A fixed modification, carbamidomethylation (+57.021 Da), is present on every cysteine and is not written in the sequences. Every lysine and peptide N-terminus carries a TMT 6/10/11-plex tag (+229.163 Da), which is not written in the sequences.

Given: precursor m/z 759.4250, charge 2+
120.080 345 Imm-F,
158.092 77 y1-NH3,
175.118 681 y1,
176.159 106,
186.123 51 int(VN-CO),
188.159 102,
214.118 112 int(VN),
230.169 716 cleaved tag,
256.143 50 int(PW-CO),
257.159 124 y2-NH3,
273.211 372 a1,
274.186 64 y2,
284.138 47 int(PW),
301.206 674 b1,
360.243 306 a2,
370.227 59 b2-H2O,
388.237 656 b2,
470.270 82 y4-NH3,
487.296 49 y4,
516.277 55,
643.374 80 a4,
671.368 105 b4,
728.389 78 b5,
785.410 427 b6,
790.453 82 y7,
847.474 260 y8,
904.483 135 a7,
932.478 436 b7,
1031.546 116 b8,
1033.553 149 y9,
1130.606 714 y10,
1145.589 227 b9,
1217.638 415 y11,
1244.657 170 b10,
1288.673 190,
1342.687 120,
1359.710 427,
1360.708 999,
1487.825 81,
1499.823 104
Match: ASPWGGFVNVVR
Confidence: high
PTMs: only the fixed ones
Molecular formula: C68[13C]4H109N18[15N]O17
Calculated mass: 1516.8353 Da
Error: +0.1 ppm
Explained intensity: 78%
Bonds covered: 11 of 11

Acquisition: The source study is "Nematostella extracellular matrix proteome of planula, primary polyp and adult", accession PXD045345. Biological source: Nematostella vectensis. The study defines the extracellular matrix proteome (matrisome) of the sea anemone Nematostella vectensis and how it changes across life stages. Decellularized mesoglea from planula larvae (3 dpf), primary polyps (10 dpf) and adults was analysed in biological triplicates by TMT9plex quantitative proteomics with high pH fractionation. Sample conditions: material: decellularized mesoglea (extracellular matrix). Peptides were produced with trypsin as the protease. Spectra were acquired on Q Exactive.